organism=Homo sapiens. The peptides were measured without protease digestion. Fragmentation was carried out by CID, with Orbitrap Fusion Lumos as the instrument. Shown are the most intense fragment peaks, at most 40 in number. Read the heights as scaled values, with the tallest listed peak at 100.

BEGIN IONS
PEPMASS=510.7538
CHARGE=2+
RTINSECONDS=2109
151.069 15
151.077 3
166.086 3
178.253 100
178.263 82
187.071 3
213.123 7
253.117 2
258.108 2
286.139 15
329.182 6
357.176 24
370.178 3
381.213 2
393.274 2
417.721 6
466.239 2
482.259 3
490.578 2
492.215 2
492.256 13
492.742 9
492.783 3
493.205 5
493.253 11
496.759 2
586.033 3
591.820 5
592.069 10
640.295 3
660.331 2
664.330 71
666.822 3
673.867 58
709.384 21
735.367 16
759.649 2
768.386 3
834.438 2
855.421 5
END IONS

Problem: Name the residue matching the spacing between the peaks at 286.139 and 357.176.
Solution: Gap of 71.037 observed, consistent with residue mass 71.037 for alanine (A).

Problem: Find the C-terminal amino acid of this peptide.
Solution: Phenylalanine, F.

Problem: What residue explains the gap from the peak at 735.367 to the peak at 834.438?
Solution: The interval measures 99.071 and matches valine (V), residue mass 99.068.

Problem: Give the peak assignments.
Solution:
y1: 166.086
b2: 187.071
y2: 253.117
b3: 286.139
a4: 329.182
b4: 357.176
y3: 381.213
y8++: 417.721
b7: 640.295
y6: 664.330
y7: 735.367
b8: 768.386
y8: 834.438
b9: 855.421

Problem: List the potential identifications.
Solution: GEVAPDAKSF
Match probability: 0.99
Could also be: n/a

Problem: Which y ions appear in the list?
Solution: y1, y2, y3, y6, y7 and y8.